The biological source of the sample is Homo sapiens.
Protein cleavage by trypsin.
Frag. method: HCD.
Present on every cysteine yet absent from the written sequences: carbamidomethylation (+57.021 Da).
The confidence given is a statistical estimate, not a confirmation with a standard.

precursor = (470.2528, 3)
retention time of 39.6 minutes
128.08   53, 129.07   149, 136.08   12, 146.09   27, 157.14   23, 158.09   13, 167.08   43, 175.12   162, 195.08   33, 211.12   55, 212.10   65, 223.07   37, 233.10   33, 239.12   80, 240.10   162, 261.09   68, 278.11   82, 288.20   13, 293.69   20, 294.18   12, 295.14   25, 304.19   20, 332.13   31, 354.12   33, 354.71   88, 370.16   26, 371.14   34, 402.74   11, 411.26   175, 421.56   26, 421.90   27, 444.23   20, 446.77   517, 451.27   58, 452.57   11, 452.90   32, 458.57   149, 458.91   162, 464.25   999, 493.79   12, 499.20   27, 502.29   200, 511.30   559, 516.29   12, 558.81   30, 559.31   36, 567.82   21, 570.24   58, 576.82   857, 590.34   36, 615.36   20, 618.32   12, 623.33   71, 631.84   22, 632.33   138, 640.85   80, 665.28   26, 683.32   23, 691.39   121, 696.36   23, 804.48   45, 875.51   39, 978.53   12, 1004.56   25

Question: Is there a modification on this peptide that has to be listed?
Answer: Modifications to report: none.

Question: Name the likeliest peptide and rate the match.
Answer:
1. QQMEALTRYLR, probability 99%

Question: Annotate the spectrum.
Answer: 175.12 y1, 288.20 y2, 451.27 y3, 304.19 y4++, 354.71 y5++, 411.26 y6++, 446.77 y7++, 511.30 y8++, 576.82 y9++, 640.85 y10++, 158.09 y1-NH3, 590.34 y4-NH3, 691.39 y5-NH3, 804.48 y6-NH3, 402.74 y6-NH3++, 875.51 y7-NH3, 1004.56 y8-NH3, 502.29 y8-H2O++, 567.82 y9-H2O++, 631.84 y10-H2O++, 632.33 y10-NH3++, 239.12 b2-H2O, 240.10 b2-NH3, 370.16 b3-H2O, 371.14 b3-NH3, 499.20 b4-H2O, 570.24 b5-H2O, 683.32 b6-H2O, 464.25 p-H2O+++, 233.10 int ME-CO, 261.09 int ME, 332.13 int MEA, 136.08 imm(Y)

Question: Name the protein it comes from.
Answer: C-type lectin domain family 11 member A (CLEC11A, Q9Y240), residues 218 to 228.